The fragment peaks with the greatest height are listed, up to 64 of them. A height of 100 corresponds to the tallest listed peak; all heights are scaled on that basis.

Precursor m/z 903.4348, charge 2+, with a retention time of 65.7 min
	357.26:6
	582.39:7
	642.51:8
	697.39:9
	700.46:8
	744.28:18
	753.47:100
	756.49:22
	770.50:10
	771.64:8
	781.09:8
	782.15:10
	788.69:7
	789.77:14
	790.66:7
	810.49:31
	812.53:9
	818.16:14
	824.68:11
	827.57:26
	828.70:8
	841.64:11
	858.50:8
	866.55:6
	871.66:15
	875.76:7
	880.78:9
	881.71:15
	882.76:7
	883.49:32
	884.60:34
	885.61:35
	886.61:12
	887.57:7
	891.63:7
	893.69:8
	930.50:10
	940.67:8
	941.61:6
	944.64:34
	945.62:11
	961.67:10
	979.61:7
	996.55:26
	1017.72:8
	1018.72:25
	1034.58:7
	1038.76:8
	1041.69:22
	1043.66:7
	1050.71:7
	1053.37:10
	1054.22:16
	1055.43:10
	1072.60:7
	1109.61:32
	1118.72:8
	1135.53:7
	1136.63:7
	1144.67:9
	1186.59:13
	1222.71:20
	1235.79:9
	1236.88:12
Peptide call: DANPN(deam)AIILAENYGSSR
Confidence in the match: moderate, 75%
Precursor neutral mass: 1804.855 Da
Ion assignments: 812.53 y7, 883.49 y8, 996.55 y9, 1109.61 y10, 1222.71 y11, 753.47 y14²⁺, 697.39 b7, 810.49 b8

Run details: Cell pellets sonicated, proteins separated by SDS-PAGE with in-gel digestion, or S-Trap plus basic pH reversed-phase fractionation for pairwise pellets; supernatants enriched with StrataClean beads then gel. C18 nanoLC, CID data-dependent MS/MS on LTQ Orbitrap, Velos Pro or Elite. Conditions of this sample: medium: YCFA medium. Proteins were subjected to digestion with trypsin. Fragmentation was done with CID. Fragment masses are of low resolution, good to about 0.5 m/z.